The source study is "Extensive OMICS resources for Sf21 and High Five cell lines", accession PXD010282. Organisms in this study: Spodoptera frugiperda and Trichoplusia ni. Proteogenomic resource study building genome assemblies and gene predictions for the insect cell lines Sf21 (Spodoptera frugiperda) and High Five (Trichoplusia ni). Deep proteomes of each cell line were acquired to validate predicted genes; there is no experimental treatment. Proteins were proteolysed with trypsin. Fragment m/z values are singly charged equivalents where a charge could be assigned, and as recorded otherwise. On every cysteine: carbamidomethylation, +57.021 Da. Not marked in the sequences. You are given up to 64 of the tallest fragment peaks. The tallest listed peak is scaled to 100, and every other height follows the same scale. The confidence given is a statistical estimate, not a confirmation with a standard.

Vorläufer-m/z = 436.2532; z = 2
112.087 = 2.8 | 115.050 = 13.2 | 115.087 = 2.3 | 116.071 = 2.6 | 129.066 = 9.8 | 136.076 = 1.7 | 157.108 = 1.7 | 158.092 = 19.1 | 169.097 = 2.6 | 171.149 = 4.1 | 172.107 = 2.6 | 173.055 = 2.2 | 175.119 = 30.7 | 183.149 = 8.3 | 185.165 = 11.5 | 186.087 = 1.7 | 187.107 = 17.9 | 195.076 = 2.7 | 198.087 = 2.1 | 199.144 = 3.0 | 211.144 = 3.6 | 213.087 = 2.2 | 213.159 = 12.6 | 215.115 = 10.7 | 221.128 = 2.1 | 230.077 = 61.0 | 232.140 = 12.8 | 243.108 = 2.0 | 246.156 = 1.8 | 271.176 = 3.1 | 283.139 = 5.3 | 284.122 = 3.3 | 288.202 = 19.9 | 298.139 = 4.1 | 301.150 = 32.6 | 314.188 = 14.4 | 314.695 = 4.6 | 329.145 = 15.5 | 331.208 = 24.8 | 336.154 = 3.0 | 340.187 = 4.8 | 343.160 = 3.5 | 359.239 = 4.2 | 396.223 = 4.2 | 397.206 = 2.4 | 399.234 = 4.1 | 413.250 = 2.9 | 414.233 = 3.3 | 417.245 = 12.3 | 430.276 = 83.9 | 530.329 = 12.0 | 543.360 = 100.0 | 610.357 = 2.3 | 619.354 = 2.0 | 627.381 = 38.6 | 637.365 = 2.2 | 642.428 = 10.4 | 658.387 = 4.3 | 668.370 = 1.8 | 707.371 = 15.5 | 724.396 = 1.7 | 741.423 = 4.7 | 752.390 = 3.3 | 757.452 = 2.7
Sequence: GGDVLVVGR
Probability correct: 0.50
Other candidates: GGDVIVVGR, probability 0.50
Precursor neutral mass: 870.492 Da
Peaks accounted for (best match): {"imm. R-NH3": 112.087, "b2+": 115.050, "y1-H2O+": 157.108, "y1-NH3+": 158.092, "int VV-CO": 171.149, "int GD": 173.055, "y1+": 175.119, "int VL-CO": 185.165, "int VV": 199.144, "int VL": 213.159, "y2-NH3+": 215.115, "b3+": 230.077, "y2+": 232.140, "a4+": 301.150, "b4+": 329.145, "y3+": 331.208, "y4-NH3+": 413.250, "y4+": 430.276, "y5+": 543.360, "y6+": 642.428, "y7+": 757.452}